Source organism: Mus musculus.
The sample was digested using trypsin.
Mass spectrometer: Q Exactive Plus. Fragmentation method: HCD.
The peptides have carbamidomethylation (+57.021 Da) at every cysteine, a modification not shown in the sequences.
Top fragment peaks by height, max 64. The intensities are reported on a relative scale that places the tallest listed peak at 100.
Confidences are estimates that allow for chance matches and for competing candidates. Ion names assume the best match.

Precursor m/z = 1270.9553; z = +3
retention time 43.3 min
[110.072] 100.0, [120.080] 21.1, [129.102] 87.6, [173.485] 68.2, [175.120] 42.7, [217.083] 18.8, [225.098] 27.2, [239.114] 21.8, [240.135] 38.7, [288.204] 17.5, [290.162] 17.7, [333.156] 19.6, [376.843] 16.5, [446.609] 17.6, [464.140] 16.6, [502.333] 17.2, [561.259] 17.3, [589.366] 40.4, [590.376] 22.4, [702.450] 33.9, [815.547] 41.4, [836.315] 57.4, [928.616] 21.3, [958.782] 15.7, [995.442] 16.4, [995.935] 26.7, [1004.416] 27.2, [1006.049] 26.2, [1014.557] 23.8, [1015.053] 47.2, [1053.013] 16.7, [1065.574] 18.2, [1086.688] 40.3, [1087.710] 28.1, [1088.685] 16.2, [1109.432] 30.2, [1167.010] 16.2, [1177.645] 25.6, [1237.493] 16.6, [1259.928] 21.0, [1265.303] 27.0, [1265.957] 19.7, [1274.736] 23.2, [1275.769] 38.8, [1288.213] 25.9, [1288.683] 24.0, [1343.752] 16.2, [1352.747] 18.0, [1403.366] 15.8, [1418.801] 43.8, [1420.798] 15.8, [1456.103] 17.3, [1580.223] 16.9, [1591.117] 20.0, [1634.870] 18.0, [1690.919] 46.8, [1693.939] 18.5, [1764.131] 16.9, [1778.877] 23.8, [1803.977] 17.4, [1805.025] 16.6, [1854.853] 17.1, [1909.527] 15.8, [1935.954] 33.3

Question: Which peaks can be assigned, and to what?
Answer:
175.120  y1 +R
288.204  y2 +I
502.333  y3 +K[hydroxyisobutyryl]
589.366  y4 +S
702.450  y5 +I
815.547  y6 +L
928.616  y7 +L
1086.688  y9 +GT
1274.736  y11 +GM
1418.801  y13 +GS
1690.919  y17
1803.977  y18 +L
1014.557  y20++ +HS
561.259  b5
836.315  b7 +CD
1109.432  b9 +CL
1237.493  b10 +Q
1004.416  b17++
1343.752  y12-H2O
1006.049  y20-NH3++
240.135  b2-H2O
995.442  b17-H2O++
995.935  b17-NH3++
217.083  internal ES
225.098  internal HS
239.114  internal TH
333.156  internal QGF
110.072  immonium H
120.080  immonium F
1015.053  y20++ 13C

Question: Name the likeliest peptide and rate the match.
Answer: KESESCDCLQGFQLTHSLGGGTGSGMGTLLISK[hydroxyisobutyryl]IR, high